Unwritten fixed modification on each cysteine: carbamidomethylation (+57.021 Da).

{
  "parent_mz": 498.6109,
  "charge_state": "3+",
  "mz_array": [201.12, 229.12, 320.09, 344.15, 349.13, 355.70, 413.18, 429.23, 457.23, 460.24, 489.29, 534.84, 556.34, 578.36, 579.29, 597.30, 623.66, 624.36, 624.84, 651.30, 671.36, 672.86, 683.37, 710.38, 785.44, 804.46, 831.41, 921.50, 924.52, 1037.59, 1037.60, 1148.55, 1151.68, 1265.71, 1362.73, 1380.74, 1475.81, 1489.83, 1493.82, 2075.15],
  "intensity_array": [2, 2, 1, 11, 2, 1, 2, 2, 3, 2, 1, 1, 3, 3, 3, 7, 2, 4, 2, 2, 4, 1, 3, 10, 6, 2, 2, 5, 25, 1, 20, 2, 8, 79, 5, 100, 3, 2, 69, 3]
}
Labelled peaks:
| m/z | ion |
|---|---|
| 460.24 | y4 |
| 597.30 | y5 |
| 710.38 | y6 |
| 924.52 | y7 |
| 1037.60 | y8 |
| 1265.71 | y10 |
| 1380.74 | y11 |
| 229.12 | b2 |
| 344.15 | b3 |
| 457.23 | b4 |
| 579.29 | y5-18 |
| 624.36 | y10-18(2+) |
| 624.84 | y10-17(2+) |
| 1362.73 | y11-18 |
| 201.12 | a2 |
| 1493.82 | precursor |
| 578.36 | IK[+86.0368]LH internal |
Sequence: IDDLIK[+86.0368]LHPESK
Confidence: 90%
Mods: hydroxyisobutyrylation on K6 | Molecular formula: C67H112N16O22 | Calculated monoisotopic mass: 1492.8137 Da | Precursor error: -1.9 ppm | Protein match: T-complex protein 1 subunit alpha (Tcp1, P11983) | Protein positions: 527-538 | Precursor neutral mass: 1492.811 Da

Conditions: The sample analysed here came from Mus musculus. Peptides were generated by digestion with trypsin. Mass spectrometer: timsTOF Pro. Multiply charged fragments may be listed at their singly charged m/z, since the data were charge-deconvoluted.